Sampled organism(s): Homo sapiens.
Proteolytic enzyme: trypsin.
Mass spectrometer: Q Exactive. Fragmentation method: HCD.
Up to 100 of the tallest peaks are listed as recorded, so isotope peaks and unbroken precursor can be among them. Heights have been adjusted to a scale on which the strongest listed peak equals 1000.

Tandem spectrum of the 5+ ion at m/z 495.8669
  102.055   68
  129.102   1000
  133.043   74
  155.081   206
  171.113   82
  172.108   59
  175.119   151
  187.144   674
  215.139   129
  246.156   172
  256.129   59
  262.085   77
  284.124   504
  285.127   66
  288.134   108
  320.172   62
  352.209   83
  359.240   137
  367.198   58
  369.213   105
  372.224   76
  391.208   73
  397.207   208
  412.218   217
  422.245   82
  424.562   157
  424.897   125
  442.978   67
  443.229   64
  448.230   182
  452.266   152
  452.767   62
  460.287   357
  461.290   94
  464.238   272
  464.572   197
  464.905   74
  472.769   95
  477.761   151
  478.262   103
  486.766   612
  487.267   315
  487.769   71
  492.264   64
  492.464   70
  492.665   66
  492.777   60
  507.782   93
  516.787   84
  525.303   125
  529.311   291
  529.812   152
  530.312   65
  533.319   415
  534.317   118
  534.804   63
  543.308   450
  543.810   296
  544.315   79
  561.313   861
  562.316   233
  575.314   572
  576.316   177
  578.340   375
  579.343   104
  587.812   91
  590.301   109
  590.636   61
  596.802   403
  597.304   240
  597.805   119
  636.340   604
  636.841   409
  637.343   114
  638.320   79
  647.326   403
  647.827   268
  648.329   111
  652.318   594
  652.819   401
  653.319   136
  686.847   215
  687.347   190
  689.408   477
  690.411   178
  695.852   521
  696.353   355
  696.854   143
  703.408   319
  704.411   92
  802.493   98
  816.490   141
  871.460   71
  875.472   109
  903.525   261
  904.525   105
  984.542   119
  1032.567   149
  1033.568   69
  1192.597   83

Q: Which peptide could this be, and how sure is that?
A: RYAGLKPGELPTC(+57.02)ESLKDTIAR
Certainty: 0.99

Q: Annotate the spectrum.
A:
561.313 b5
187.144 internal TI-CO
486.766 b9++
575.314 y5
695.852 y12++
284.124 internal PGE
689.408 b6
543.308 b10++
533.319 a5
596.802 y10++
647.326 y11++
460.287 y4
696.353 y12++ iso1
703.408 y6
487.267 b9++ iso1
543.810 b10++ iso1
464.238 y12+++
647.827 y11++ iso1
903.525 y8
597.304 y10++ iso1
562.316 b5 iso1
412.218 internal KPGE
686.847 y12-H2O++
397.207 internal PGEL
155.081 internal PG
464.572 y12+++ iso1
687.347 y12-H2O++ iso1
448.230 b4
690.411 b6 iso1
576.316 y5 iso1
246.156 y2
452.266 y8++
477.761 b9-H2O++
175.119 y1
1032.567 y9
696.854 y12++ iso2
816.490 y7
359.240 y3
215.139 internal TI
597.805 y10++ iso2
648.329 y11++ iso2
904.525 y8 iso1
478.262 b9-H2O++ iso1
461.290 y4 iso1
507.782 y9-H2O++
704.411 y6 iso1
516.787 y9++
352.209 y6++
1192.597 y10
171.113 internal GL
422.245 b8++
544.315 b10++ iso2
638.320 y11-H2O++
262.085 internal TC(+57.02)
133.043 immonium C(cam)
464.905 y12+++ iso2
391.208 b3
487.769 b9++ iso2
492.464 p-NH3^5
1033.568 y9 iso1
102.055 immonium E
285.127 internal PGE iso1
492.665 p-NH3^5 iso1
492.264 p-H2O^5
320.172 b2
452.767 y8++ iso1

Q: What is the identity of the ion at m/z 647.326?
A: The ion at m/z 647.326 is y11++, corresponding to the last 11 residues (TCESLKDTIAR), charge 2+.

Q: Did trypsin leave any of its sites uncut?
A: 2 in total, after R1 and K17.

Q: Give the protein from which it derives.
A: Phosphoglycerate mutase 2 (PGAM2, P15259), residues 141 to 162.

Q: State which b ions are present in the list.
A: b2, b3, b4, b5, b6, b8, b9 and b10.